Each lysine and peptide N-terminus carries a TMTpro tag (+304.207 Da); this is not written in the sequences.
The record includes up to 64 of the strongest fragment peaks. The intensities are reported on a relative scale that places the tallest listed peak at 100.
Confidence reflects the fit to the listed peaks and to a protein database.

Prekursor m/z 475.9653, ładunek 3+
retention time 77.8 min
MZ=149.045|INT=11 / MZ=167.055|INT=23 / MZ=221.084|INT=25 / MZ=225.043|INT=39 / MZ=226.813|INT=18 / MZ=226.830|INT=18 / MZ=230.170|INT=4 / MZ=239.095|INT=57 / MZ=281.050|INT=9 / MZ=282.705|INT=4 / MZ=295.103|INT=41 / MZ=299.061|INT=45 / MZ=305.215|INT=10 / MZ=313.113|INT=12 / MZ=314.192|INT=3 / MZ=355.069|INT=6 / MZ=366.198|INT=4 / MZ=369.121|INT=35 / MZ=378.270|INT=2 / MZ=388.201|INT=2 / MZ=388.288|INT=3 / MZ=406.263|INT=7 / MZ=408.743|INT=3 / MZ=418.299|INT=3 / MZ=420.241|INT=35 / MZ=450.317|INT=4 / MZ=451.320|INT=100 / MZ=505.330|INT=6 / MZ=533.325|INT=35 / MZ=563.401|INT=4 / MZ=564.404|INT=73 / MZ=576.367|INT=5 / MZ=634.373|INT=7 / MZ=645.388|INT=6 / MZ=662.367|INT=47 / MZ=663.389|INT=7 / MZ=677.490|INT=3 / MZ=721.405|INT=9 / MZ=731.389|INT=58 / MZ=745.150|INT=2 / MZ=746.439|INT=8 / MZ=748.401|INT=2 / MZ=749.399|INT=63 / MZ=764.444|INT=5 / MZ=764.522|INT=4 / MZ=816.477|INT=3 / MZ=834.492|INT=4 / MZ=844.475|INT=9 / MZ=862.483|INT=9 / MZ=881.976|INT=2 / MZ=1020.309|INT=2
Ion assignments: 282.705 -> y2++; 305.215 -> whole tag; 420.241 -> b1+; 451.320 -> y1+; 505.330 -> a2+; 533.325 -> b2+; 564.404 -> y2+; 634.373 -> a3+; 662.367 -> b3+; 677.490 -> y3+; 721.405 -> a4+; 731.389 -> b4-H2O+; 749.399 -> b4+; 764.522 -> y4+; 834.492 -> a5+; 844.475 -> b5-H2O+; 862.483 -> b5+
Top hit: DLESILK
Match probability: 60%
Also possible: DLESLIK - 35%
Neutral mass: 1424.874 Da

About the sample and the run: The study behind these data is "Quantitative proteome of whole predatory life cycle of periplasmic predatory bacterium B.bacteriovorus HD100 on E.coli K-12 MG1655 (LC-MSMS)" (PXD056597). The sample under study is from Bdellovibrio bacteriovorus HD100. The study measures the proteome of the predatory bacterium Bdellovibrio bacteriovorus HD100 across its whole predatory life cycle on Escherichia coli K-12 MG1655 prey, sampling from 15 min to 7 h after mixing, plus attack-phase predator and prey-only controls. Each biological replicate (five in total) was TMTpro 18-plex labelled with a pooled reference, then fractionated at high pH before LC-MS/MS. Conditions of this sample: strain: HD100 and K-12 MG1655; material: cell pellet; genotype: wild type; medium: Ca/HEPES buffer. Protease: trypsin. Measurements were performed with Orbitrap Fusion Lumos as the instrument.